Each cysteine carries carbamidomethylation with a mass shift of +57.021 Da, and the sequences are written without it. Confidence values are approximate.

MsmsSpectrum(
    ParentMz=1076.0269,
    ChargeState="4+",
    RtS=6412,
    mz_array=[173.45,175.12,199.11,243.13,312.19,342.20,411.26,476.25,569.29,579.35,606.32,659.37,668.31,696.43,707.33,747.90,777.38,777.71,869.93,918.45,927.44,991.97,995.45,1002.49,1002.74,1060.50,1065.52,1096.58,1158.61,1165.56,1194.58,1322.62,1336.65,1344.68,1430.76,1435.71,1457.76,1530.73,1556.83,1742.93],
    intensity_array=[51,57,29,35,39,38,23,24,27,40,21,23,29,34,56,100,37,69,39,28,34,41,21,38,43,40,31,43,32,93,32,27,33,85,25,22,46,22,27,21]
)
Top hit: (pyro)-QAIPTIQEIHQSDADLLDPLHEDEDSPVPGLTHRYPDR
Probability correct: 60%
Next best: something else (confidence 40%)
Neutral mass: 4300.078 Da
Interpreted peaks: y(1) = 175.12; int IPT = 312.19; int DLL = 342.20; b(5)-H2O = 476.25; int PTIQE = 569.29; y(10) 2+ = 606.32; y(18) 3+ = 707.33; y(13) 2+ = 747.90; y(20) 3+ = 777.38; y(20) 3+ 13C = 777.71; y(15) 2+ = 869.93; y(16) 2+ = 927.44; y(17) 2+ = 991.97; y(18) 2+ = 1060.50; b(10)-H2O = 1096.58; y(20) 2+ = 1165.56
Likely co-fragmented peptide: SLGMEEALQEFGVQDGDTVK [z=2] - y(9) = 918.45; y(10) = 1065.52; y(12) = 1322.62; y(13) = 1435.71

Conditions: The sample is from Fusobacterium nucleatum subsp. nucleatum ATCC 23726. Conditions of this sample: strain: ATCC 23726; material: cells; genome: NZ_CP028109.1. Enzyme: trypsin. Mass spectrometer Orbitrap Fusion, fragmentation HCD.